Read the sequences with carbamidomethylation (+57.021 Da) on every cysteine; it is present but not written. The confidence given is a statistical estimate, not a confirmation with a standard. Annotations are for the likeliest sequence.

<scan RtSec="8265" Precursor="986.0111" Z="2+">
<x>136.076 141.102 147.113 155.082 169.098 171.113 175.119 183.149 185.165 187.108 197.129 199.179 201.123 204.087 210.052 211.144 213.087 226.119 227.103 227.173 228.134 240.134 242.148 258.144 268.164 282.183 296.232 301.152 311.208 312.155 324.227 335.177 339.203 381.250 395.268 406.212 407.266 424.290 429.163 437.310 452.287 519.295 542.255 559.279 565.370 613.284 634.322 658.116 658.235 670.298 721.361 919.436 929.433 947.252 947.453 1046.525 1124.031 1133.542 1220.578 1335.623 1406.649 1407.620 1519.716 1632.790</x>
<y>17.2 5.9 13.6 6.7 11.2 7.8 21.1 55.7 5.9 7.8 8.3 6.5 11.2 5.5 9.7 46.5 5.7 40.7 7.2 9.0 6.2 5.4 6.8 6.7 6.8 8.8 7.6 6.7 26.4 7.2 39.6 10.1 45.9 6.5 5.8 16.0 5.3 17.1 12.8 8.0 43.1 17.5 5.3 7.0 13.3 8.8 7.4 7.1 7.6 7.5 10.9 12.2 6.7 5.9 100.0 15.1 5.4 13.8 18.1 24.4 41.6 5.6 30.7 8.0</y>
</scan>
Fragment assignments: 147.11 (y1+); 335.18 (y3+); 406.21 (y4+); 519.30 (y5+); 634.32 (y6+); 721.36 (y7+); 947.45 (y9+); 1046.53 (y10+); 1133.54 (y11+); 1220.58 (y12+); 1335.62 (y13+); 1406.65 (y14+); 1519.72 (y15+); 226.12 (b3+); 339.20 (b4+); 452.29 (b5+); 565.37 (b6+); 929.43 (y9-H2O+); 311.21 (a4+); 424.29 (a5+); 141.10 (int AP-CO); 169.10 (int AP); 183.15 (int PI-CO); 187.11 (int SV); 197.13 (int VP); 199.18 (int II-CO); 211.14 (int PI); 227.10 (int PE); 227.17 (int II); 242.15 (int LAG); 282.18 (int API); 324.23 (int PII); 395.27 (int APII); 429.16 (int PESD); 437.31 (int PIII); 613.28 (int PESDLA)
Sequences that fit:
1. GAPIIIADSSVPESDLAGMK	99%
Elemental formula: C85H143N21O30S; Mass error: +2.3 ppm; Matched intensity: 78%; Bonds covered: 15 of 19; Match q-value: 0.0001; Source protein: glutamine--fructose-6-phosphate transaminase (isomerizing) (gfat-2, Q19699); Protein positions: 642-661; Taxon: Caenorhabditis elegans; Measured neutral mass: 1970.008 Da; Order not fixed by the main ion series: G1-P3, P12-E13, G18-M19

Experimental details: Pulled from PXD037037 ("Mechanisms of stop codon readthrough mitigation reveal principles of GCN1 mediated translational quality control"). The study's record names Caenorhabditis elegans and Homo sapiens. The protein sample was treated with trypsin for digestion. Measured on Q Exactive HF (HCD).